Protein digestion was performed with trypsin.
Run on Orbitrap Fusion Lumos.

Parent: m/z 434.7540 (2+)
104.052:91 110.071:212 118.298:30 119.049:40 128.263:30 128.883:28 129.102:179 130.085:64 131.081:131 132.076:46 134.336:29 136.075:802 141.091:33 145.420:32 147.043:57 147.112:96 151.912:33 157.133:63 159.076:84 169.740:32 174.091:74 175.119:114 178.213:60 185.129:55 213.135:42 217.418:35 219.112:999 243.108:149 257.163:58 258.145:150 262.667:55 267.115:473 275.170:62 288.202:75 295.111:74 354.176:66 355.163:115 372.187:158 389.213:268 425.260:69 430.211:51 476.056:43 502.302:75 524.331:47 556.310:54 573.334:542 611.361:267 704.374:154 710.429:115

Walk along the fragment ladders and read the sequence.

The precursor has m/z 434.7540 and charge 2+, which gives a neutral mass of 867.493 Da.

Reading the y ions from the C-terminus, with water plus a proton (19.018) as the start:
y1 175.119: +156.101 = R
y2 288.202: +113.083 = L/I
y3 425.260: +137.058 = H
y4 524.331: +99.071 = V
y5 611.361: +87.030 = S
y6 710.429: +99.068 = V
Step from the last y ion to MH+: 158.07 = tentatively A + S, or G + T, order unknown

In the b series, reading runs from the N-terminus and begins at a proton (1.007):
b2 159.076: +158.069 = tentatively A + S, or G + T, order unknown
b3 258.145: +99.069 = V

What the steps support is {158.069}VSVHLR; they leave the rest open. L = Leu or Ile.

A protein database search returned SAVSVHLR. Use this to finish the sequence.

Gap 158.069 -> SA (158.069)
The peptide's calculated mass is 867.493 Da.

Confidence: 99%
Explained peaks: {"611.36": "y5", "110.07": "immonium H", "258.15": "b3", "131.08": "a2", "710.43": "y6", "175.12": "y1", "159.08": "b2", "288.20": "y2", "425.26": "y3", "262.67": "y4^2", "524.33": "y4"}